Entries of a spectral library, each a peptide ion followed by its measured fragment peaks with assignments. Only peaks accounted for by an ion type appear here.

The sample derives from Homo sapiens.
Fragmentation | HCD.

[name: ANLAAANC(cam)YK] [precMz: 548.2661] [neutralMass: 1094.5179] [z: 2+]
Ion m/z       norm. int.    assignment
129.102       68            y(1)-H2O
130.086       46            y(1)-NH3
133.043       35            immonium C(cam)
136.076       30            immonium Y
143.082       40            int. AA
147.113       76            y(1)
157.134       47            int. LA-CO
158.092       86            a(2)
169.061       269           b(2)-NH3
185.128       64            int. LA
186.087       1000          b(2)
200.139       84            int. NL-CO
214.119       24            int. AAA
228.134       58            int. NL
256.165       25            int. LAA
257.124       85            int. AAN
271.176       30            a(3)
275.081       58            int. NC(cam)
282.146       62            b(3)-NH3
296.106       38            int. C(cam)Y-CO
299.171       274           b(3)
310.176       119           y(2)
324.100       23            int. C(cam)Y
328.161       40            int. AAAN
346.117       72            int. ANC(cam)
352.198       72            b(4)-H2O
353.182       73            b(4)-NH3
370.208       32            b(4)
417.155       68            int. AANC(cam)
424.219       21            b(5)-NH3
438.143       35            int. NC(cam)Y
453.178       20            y(3)-NH3
470.206       272           y(3)
567.223       83            y(4)-NH3
584.250       195           y(4)
638.257       47            y(5)-NH3
655.287       288           y(5)
709.297       33            y(6)-NH3
726.324       552           y(6)
780.333       46            y(7)-NH3
797.361       474           y(7)
910.445       95            y(8)
//
Assignment confidence: 0.99

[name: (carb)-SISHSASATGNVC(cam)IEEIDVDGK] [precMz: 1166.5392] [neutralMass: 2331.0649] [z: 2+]
Ion m/z       norm. int.    assignment
129.103       162           y(1)-H2O
130.086       85            y(1)-NH3
147.113       201           y(1)
187.108       134           y(2)-NH3
197.104       142           int. SH-CO
204.134       933           y(2)
225.099       267           int. SH
226.119       178           b(2)-H2O
243.134       168           int. IE
244.130       72            b(2)
259.093       83            int. EE
296.136       81            int. HSA
301.152       168           y(3)-H2O
312.131       158           int. SHS
313.152       68            b(3)-H2O
319.161       1000          y(3)
331.163       71            b(3)
403.165       156           int. C(cam)IE
418.230       538           y(4)
425.216       118           int. ISHS
440.226       184           a(4)
450.210       393           b(4)-H2O
468.220       299           b(4)
487.207       118           int. EEID
527.260       208           a(5)
528.743       109           b(11)^2+
532.210       209           int. C(cam)IEE
533.257       864           y(5)
537.244       198           b(5)-H2O
555.251       513           b(5)
578.278       123           b(12)^2+
608.277       366           b(6)-H2O
626.290       248           b(6)
646.341       483           y(6)
695.317       129           b(7)-H2O
713.327       180           b(7)
766.356       193           b(8)-H2O
770.845       105           b(15)-NH3^2+
775.385       312           y(7)
784.365       102           b(8)
885.417       181           b(9)
904.428       358           y(8)
992.472       121           y(19)-H2O^2+
1017.509      100           y(9)
1056.472      254           b(11)
1155.542      350           b(12)
1177.542      321           y(10)
1548.736      129           y(14)
1777.830      249           y(17)
//
Assignment confidence: 0.99

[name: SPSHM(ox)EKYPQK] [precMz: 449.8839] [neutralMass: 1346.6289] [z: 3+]
Ion m/z       norm. int.    assignment
101.071       90            immonium Q
101.108       43            immonium K
102.055       79            immonium E
110.072       204           immonium H
129.102       1000          y(1)-H2O
130.086       266           y(1)-NH3
136.076       117           immonium Y
147.113       500           y(1)
157.097       475           a(2)
185.092       255           b(2)
244.130       27            a(3)
258.145       50            y(2)-NH3
372.224       226           y(3)
388.522       27            y(9)^3+
388.855       29            y(9)^3+ iso1
420.873       932           y(10)^3+
428.551       245           p-CH4SO^3+
443.881       216           p-H2O^3+
470.235       68            y(7)^2+
479.709       29            b(8)-H2O^2+
506.765       52            y(8)-CH4SO^2+
535.289       116           y(4)
538.765       213           y(8)^2+
550.280       191           y(9)-CH4SO^2+
573.275       49            y(9)-H2O^2+
573.771       64            y(9)-NH3^2+
582.280       613           y(9)^2+
598.811       122           y(10)-CH4SO^2+
601.271       60            b(10)^2+
630.807       171           y(10)^2+
939.458       29            y(7)
//
Assignment confidence: 0.99

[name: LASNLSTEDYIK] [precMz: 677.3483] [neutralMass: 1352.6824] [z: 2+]
Ion m/z       norm. int.    assignment
102.055       184           immonium E
129.102       362           y(1)-H2O
130.086       203           y(1)-NH3
136.075       317           immonium Y
147.112       391           y(1)
157.133       654           a(2)
159.076       97            int. AS
173.127       33            int. LS-CO
183.112       36            int. LS-H2O
185.128       550           b(2)
200.138       48            int. NL-CO
201.123       86            int. LS
202.082       409           int. SN
228.133       104           int. NL
231.096       30            int. TE
254.149       41            b(3)-H2O
260.196       117           y(2)
272.159       133           b(3)
273.119       120           int. ASN
297.155       28            int. SNL-H2O
315.164       122           int. SNL
346.126       30            int. TED
368.193       51            b(4)-H2O
369.177       35            b(4)-NH3
386.202       130           b(4)
423.258       101           y(3)
433.156       35            int. STED
471.291       49            a(5)
499.286       35            b(5)
538.284       120           y(4)
667.330       182           y(5)
668.343       35            p-H2O^2+
668.830       100           p-NH3^2+
768.373       402           y(6)
855.405       1000          y(7)
968.494       262           y(8)
1082.521      139           y(9)
1152.551      91            y(10)-NH3
1169.567      375           y(10)
1170.565      450           y(10) iso1
1240.588      122           y(11)
//
Assignment confidence: 0.99

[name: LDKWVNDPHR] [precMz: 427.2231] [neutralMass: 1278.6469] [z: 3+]
Ion m/z       norm. int.    assignment
110.072       51            immonium H
156.593       61            y(2)^2+
157.109       14            y(1)-H2O
158.092       31            y(1)-NH3
159.091       100           immonium W
175.119       453           y(1)
201.124       51            a(2)
205.119       685           y(3)^2+
207.124       23            int. PH-CO
229.118       42            b(2)
230.077       23            int. ND
235.119       136           int. PH
244.129       74            int. DK
258.160       102           int. WV-CO
286.155       52            int. WV
294.168       60            y(2)-H2O
312.178       450           y(2)
329.146       10            int. VND
339.203       24            b(3)-H2O
357.212       33            b(3)
391.219       43            y(3)-H2O
392.205       37            y(3)-NH3
409.230       1000          y(3)
430.208       68            int. DKW
453.714       27            y(7)-NH3^2+
515.221       36            int. WVND
524.258       39            y(4)
529.279       31            int. DKWV
543.290       83            b(4)
621.270       32            y(5)-NH3
638.301       146           y(5)
640.329       65            p^2+
642.355       29            b(5)
720.338       28            y(6)-NH3
737.368       133           y(6)
871.425       23            b(7)
923.448       113           y(7)
//
Assignment confidence: 0.99